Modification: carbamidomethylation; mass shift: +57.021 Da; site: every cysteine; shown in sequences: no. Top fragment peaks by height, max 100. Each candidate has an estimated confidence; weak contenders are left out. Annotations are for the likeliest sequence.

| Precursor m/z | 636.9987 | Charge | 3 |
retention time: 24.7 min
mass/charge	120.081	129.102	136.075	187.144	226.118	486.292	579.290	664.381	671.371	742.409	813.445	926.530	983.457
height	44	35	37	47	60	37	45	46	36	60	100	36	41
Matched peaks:
- y1-H2O, 129.102
- a2, 187.144
- int. PQ, 226.118
- y4, 486.292
- y6, 671.371
- y7, 742.409
- y8, 813.445
- y9, 926.530
- b8, 983.457
Best hit: ITQWNDPQIAAANPELK
Assignment confidence: 90%
Other contenders: -
Molecular formula: C85H133N23O27; Error: +0.1 ppm; Explained intensity: 72%; Cleavages seen: 5 of 16; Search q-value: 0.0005; Residues whose order the peaks leave open: I1-Q8, A12-N13, P14-K17

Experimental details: Conditions of this sample: material: biological traces on historical clothing; extract: SDS-PAGE single band, trypsin digest. Proteins were digested with trypsin. Spectra were acquired on Orbitrap Astral.